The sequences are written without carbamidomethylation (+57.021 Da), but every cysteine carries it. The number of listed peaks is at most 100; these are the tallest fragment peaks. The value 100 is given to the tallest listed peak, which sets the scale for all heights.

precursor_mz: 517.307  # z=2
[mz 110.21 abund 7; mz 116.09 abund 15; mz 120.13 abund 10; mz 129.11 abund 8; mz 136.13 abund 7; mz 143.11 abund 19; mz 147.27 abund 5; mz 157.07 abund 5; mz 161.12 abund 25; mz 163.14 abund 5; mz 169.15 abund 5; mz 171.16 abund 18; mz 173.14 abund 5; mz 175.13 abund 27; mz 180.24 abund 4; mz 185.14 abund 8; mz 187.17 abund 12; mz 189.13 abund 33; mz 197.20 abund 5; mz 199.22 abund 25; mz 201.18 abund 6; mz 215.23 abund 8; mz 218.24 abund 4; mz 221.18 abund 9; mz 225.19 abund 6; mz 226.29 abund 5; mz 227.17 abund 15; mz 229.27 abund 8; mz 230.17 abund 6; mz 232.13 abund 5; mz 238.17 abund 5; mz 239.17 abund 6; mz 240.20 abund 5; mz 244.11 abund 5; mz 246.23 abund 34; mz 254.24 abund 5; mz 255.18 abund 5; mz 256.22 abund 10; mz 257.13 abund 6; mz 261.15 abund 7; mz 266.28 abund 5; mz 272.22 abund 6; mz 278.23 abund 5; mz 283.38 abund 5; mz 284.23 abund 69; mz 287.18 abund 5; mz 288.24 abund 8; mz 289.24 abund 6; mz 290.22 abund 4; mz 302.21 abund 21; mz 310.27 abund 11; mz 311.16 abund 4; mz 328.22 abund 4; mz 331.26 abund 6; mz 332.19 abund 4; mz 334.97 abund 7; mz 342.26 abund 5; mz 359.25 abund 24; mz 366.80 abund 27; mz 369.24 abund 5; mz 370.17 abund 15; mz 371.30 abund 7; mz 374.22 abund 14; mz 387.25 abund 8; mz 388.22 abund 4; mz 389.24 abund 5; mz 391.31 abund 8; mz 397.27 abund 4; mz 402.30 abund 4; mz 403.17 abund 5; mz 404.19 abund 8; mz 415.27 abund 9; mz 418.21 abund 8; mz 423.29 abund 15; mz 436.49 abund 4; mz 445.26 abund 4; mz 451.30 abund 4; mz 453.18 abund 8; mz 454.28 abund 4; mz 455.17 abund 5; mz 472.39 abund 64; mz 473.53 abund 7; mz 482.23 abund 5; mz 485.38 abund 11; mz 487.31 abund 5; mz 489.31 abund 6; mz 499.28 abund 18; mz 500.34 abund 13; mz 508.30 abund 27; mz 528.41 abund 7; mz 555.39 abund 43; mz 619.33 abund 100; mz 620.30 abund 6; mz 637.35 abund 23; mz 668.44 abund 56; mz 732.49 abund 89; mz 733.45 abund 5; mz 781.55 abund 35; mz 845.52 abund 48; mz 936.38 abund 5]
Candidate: STLLM(ox)LLAR
Probability correct: 0.99
Molecular formula: C45H84N12O13S
Explained intensity: 49%
Bond coverage: 7 of 8
Peak labels: 619.33 (y(5)), 732.49 (y(6)), 284.23 (b(3)-H2O), 472.39 (y(4)), 845.52 (y(7)), 246.23 (y(2)), 189.13 (b(2)), 508.30 (prec-H2O 2+), 366.80 (y(6) 2+), 175.13 (y(1)), 161.12 (a(2)), 359.25 (y(3)), 302.21 (b(3)), 171.16 (b(2)-H2O), 423.29 (y(7) 2+), 310.27 (y(5) 2+), 415.27 (b(4)), 473.53 (y(4) isotope), 620.30 (y(5) isotope), 342.26 (y(3)-NH3), 733.45 (y(6) isotope), 397.27 (b(4)-H2O)

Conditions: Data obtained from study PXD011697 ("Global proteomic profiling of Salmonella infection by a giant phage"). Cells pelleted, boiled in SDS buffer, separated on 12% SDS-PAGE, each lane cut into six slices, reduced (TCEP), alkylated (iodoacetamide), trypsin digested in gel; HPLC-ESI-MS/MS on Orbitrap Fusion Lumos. The digest was prepared with trypsin. Data acquired on Orbitrap Fusion Lumos. Fragment m/z values are accurate only to about 0.5.